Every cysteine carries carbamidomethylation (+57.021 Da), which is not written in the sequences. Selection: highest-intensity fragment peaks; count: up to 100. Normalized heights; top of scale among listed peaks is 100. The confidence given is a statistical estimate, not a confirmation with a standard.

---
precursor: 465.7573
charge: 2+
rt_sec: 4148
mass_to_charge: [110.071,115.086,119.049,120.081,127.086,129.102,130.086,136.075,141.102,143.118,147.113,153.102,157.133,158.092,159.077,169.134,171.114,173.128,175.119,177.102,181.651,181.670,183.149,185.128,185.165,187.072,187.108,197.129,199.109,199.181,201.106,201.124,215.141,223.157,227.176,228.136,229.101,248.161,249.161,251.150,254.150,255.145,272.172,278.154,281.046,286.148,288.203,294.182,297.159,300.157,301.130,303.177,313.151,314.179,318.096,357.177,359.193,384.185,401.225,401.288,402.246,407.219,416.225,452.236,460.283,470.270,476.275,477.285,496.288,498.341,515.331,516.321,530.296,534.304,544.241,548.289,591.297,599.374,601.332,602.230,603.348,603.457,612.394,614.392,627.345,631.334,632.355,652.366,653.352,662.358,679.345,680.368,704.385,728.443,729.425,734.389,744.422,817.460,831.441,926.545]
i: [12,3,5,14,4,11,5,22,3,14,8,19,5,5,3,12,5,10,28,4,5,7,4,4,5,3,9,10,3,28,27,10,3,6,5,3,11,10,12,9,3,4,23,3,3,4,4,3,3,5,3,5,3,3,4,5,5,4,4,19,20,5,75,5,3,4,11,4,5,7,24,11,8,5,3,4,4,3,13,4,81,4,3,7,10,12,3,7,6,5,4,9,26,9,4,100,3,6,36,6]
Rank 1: VPMSDLIR
Estimated confidence: confident
Modified residues: none | Calculated mass: 929.5004 Da | Precursor error: -0.4 ppm | Matched intensity: 37% | Cleavages seen: 6 of 7 | Measured neutral mass: 929.500 Da | Stretches of unproven order: S4-D5
Peak identities:
y1-17	158.092
a2	169.134
y1	175.119
b2	197.129
y2	288.203
y3	401.288
y7-18^2+	407.219
y7^2+	416.225
int. PMSDL	544.241
y5	603.348
y6	734.389
y7	831.441
Likely co-fragmented peptide: IADVAPTNVIVQR [z=3] - b2 185.128, b3 300.157, y2 303.177, y3 402.246, y4 515.331, y6 728.443, y8 926.545

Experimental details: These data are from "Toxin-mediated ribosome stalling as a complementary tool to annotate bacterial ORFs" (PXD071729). Taxonomy: Mycobacterium tuberculosis H37Rv. Enzymatic digestion was performed using trypsin. Note that the instrument was Orbitrap Eclipse.